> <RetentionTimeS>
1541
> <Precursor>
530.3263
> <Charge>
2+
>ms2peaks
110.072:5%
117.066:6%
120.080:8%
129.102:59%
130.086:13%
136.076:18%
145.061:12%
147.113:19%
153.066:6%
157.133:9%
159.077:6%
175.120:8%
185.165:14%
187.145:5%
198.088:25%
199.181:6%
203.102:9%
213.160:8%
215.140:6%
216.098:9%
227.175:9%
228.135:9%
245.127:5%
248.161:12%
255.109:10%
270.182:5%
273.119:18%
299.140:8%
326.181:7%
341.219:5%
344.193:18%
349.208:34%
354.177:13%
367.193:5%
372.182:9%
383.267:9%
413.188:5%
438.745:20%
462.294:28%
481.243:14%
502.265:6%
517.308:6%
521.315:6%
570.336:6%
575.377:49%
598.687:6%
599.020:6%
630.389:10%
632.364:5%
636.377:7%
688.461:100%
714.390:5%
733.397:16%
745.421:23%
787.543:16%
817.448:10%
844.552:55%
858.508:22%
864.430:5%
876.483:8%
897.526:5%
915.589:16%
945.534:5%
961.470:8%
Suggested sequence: GSAGVILITTK - near certain, 99%
Modifications: none | Elemental formula: C47H86N12O15 | Theoretical neutral mass: 1058.6336 Da | Error: +4.2 ppm | Matched intensity: 65% | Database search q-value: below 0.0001 | Neutral mass: 1058.638 Da | Residues whose order the peaks leave open: G1-S2
Assignments: 688.461 -> y6 | 129.102 -> y1-H2O | 844.552 -> y8 | 575.377 -> y5 | 349.208 -> y3 | 462.294 -> y4 | 198.088 -> b3-H2O | 147.113 -> y1 | 273.119 -> b4 | 915.589 -> y9 | 185.165 -> int VI-CO | 130.086 -> y1-NH3 | 354.177 -> b5-H2O | 248.161 -> y2 | 145.061 -> b2 | 255.109 -> b4-H2O | 228.135 -> int AGV | 203.102 -> int TT | 227.175 -> int IL | 216.098 -> b3 | 383.267 -> int GVIL | 213.160 -> int VI | 521.315 -> precursor-H2O²⁺ | 117.066 -> a2 | 199.181 -> int IL-CO | 215.140 -> int IT | 159.077 -> int SA | 270.182 -> int GVI | 187.145 -> int IT-CO | 341.219 -> int AGVI | 245.127 -> a4

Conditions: Species in the dataset: Cellulophaga lytica and Pseudosulfitobacter pseudonitzschiae. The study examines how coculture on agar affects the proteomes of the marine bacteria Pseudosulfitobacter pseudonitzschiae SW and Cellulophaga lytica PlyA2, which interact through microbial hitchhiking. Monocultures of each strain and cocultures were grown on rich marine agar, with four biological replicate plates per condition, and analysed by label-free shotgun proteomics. The sample: material: cells from agar colonies; medium: RMAR agar (1.2% agar). The peptides come from proteins digested with trypsin. Data were collected with HCD fragmentation on Orbitrap Exploris 480.